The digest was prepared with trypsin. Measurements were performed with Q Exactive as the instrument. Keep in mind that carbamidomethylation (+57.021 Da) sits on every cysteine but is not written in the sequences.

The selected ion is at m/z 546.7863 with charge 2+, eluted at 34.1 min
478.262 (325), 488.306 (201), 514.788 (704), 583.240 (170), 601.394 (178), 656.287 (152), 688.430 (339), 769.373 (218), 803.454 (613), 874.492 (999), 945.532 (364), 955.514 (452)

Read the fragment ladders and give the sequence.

Converting the precursor at m/z 546.7863 (2+) to neutral mass gives 1091.558 Da.

y ions, from the C-terminus, starting at water plus a proton (19.018):
y 488.306: +469.288 = a gap of unknown composition
y 601.394: +113.088 = L/I
y 688.430: +87.036 = S
y 803.454: +115.024 = D
y 874.492: +71.038 = A
y 945.532: +71.040 = A
Remaining mass between the last y ion and MH+: 147.03 = M(+15.99)

So far the sequence reads M(+15.99)AADSL<469.288>, with masses in place of the unread parts. Mass does not tell L from I, so L stands for either.

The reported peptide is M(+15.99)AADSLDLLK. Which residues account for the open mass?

469.288: DLLK, 469.290 by calculation
Its calculated mass is 1091.553 Da, and the precursor gives 1091.558.

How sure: 99%
Interpreted peaks: 488.306: y4, 601.394: y5, 688.430: y6, 803.454: y7, 874.492: y8, 945.532: y9, 656.287: b7-CH4SO, 769.373: b8-CH4SO, 514.788: precursor-CH4SO++